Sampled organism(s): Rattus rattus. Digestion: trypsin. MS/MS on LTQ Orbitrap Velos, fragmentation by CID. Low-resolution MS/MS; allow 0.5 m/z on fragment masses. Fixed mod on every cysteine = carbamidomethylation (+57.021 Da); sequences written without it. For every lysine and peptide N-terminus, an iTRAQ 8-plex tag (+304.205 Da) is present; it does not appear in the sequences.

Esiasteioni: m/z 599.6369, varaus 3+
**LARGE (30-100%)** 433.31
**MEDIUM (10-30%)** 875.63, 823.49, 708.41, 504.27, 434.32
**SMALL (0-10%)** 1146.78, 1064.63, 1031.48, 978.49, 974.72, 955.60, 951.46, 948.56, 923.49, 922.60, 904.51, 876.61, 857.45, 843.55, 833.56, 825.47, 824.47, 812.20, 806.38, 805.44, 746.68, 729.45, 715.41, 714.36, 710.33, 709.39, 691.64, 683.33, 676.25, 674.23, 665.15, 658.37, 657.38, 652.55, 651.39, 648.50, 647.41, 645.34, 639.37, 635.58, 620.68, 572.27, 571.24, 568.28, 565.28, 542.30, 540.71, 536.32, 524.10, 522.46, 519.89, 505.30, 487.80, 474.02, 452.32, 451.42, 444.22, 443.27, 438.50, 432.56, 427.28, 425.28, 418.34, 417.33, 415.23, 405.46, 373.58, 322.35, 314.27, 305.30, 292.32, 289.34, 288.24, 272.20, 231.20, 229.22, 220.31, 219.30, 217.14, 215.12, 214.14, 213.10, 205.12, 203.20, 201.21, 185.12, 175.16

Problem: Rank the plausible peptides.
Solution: QPDTEVDGFSELR 99%

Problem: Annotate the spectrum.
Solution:
175.16,y1
288.24,y2
417.33,y3
504.27,y4
651.39,y5
708.41,y6
823.49,y7
922.60,y8
433.31,b1
645.34,b3
875.63,b5
806.38,y7-NH3
418.34,y3 13C
434.32,b1 13C
505.30,y4 13C
652.55,y5 13C
709.39,y6 13C
824.47,y7 13C
876.61,b5 13C
923.49,y8 13C

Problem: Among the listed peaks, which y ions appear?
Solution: y1, y2, y3, y4, y5, y6, y7 and y8.